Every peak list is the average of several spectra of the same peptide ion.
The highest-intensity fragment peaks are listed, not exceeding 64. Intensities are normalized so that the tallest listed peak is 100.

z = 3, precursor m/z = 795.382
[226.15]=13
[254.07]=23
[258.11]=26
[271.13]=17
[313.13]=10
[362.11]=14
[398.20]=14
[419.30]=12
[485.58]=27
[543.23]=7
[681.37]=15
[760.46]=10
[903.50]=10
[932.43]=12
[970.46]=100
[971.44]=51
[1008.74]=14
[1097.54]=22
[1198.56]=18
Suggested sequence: FLDM(ox)FGNVVM(ox)DIPHALFEEK [low, 60%]
Annotated peaks: 970.46: y8, 971.44: y8 iso1, 258.11: y2-H2O, 1198.56: y10

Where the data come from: The sample was obtained from Zea mays. The experiment used HCD for fragmentation. Low-resolution MS/MS; allow 0.5 m/z on fragment masses.